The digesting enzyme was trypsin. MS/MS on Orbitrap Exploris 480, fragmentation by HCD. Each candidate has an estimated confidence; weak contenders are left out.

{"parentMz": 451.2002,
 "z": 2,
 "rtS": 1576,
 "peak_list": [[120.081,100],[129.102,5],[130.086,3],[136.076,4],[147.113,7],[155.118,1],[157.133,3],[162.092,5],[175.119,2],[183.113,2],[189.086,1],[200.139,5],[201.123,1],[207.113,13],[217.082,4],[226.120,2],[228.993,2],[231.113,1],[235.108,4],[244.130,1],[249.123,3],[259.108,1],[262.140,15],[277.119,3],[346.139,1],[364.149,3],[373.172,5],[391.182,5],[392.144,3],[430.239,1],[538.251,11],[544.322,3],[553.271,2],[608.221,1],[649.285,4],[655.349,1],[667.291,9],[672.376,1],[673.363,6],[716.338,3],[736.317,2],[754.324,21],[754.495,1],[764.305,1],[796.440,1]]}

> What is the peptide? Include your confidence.
FSEFEDK [99%]

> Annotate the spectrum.
y1 at 147.113 | y2 at 262.140 | y3 at 391.182 | y4 at 538.251 | y5 at 667.291 | y6 at 754.324 | b2 at 235.108 | b3 at 364.149 | y1-18 at 129.102 | y1-17 at 130.086 | y2-18 at 244.130 | y3-18 at 373.172 | y5-18 at 649.285 | y6-18 at 736.317 | b3-18 at 346.139 | a2 at 207.113 | internal SE-28 at 189.086 | internal SE at 217.082 | internal EF-28 at 249.123 | internal EF-18 at 259.108 | internal EF at 277.119 | internal FED at 392.144 | imm(F) at 120.081